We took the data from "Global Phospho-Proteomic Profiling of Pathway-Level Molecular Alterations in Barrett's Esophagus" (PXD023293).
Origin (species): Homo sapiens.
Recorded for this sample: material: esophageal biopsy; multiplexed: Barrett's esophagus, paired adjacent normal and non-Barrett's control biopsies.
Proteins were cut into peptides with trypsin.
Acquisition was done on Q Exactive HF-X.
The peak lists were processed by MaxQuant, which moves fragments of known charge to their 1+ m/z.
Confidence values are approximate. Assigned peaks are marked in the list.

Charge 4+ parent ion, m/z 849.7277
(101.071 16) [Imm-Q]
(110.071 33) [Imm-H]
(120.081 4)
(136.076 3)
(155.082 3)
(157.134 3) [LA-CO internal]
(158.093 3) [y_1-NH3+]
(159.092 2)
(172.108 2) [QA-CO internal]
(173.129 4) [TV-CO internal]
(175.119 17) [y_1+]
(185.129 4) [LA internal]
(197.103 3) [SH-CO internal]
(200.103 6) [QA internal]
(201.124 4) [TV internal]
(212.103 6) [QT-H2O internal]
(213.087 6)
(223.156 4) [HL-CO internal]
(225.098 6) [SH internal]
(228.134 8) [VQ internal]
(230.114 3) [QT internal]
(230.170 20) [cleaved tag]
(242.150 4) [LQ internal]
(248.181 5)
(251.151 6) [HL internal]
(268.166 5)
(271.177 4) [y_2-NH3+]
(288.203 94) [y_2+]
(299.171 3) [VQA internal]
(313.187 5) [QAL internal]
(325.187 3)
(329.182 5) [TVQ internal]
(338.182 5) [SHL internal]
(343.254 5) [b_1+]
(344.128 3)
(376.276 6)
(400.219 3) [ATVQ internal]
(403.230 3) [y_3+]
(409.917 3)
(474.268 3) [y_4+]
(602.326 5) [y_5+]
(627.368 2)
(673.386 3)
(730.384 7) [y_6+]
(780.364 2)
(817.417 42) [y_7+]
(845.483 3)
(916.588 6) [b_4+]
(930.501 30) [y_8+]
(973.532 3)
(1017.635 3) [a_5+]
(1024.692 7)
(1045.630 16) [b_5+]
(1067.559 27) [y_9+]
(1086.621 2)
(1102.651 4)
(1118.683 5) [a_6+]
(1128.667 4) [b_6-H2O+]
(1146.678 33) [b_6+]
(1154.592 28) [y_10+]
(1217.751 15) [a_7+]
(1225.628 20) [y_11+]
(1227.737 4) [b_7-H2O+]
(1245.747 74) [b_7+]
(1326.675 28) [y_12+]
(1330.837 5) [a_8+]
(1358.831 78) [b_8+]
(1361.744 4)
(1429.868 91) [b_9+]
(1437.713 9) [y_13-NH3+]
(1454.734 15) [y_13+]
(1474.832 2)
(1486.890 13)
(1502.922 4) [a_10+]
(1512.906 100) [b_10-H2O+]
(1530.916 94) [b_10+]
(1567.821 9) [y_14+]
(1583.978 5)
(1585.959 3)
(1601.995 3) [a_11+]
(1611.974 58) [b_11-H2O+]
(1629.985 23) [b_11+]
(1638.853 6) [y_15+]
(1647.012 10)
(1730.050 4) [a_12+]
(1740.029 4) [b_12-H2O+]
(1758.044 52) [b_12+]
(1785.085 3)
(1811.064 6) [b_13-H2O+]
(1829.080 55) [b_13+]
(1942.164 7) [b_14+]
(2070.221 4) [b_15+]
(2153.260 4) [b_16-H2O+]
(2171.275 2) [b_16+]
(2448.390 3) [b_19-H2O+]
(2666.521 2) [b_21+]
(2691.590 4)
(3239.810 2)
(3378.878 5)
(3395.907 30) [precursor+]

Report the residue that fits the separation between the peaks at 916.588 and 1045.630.
The gap amounts to 129.042; the matching residue is glutamate (E) at residue mass 129.043.

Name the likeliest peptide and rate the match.
#1 (tmt)-LSK(tmt)EETVLATVQALQTASHLSQQADLR - 0.99

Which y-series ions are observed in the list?
y1, y2, y3, y4, y5, y6, y7, y8, y9, y10, y11, y12, y13, y14 and y15.

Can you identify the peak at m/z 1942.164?
m/z 1942.164 is b_14+: the first 14 residues (LSKEETVLATVQAL), charge 1+.

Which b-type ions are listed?
b1, b4, b5, b6, b7, b8, b9, b10, b11, b12, b13, b14, b15, b16 and b21.